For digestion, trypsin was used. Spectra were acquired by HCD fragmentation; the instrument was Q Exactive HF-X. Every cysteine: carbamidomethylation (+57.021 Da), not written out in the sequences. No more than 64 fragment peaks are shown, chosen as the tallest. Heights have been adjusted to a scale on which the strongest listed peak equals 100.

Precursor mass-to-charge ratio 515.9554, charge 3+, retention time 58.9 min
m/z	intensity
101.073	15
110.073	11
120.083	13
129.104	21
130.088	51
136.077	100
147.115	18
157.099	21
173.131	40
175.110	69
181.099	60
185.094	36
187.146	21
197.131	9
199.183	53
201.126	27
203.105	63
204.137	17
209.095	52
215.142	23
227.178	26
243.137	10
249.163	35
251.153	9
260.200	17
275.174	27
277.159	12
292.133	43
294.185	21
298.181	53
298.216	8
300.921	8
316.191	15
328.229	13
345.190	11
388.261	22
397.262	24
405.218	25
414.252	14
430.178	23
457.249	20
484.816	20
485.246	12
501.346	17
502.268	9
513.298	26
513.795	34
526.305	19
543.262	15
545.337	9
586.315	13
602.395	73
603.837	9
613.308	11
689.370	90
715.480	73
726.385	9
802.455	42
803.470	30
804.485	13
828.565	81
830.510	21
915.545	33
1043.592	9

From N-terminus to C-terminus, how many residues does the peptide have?
A total of 12 residues.

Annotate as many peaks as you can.
m/z 147.12: y1
m/z 260.20: y2
m/z 397.26: y3
m/z 526.31: y4
m/z 689.37: y5
m/z 345.19: y5^2+
m/z 802.46: y6
m/z 915.55: y7
m/z 1043.59: y8
m/z 603.84: y9^2+
m/z 129.10: y1-H2O
m/z 130.09: y1-NH3
m/z 513.30: y8-H2O^2+
m/z 513.80: y8-NH3^2+
m/z 209.10: b2-H2O
m/z 485.25: b4-H2O
m/z 613.31: b5-H2O
m/z 726.39: b6-H2O
m/z 405.22: LYQ internal
m/z 430.18: YEH internal
m/z 543.26: IYEH internal
m/z 101.07: imm Q
m/z 110.07: imm H
m/z 136.08: imm Y

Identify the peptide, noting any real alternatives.
EPLYQLIYEHLK - confident, 99%
Further peaks fit a co-eluting peptide: TTLLTILAGK/2 at m/z 515.84, with b2 203.11, y2 204.14, y3 275.17, b3 316.19, y4 388.26, y5 501.35, y6 602.40, y7 715.48, y8 828.57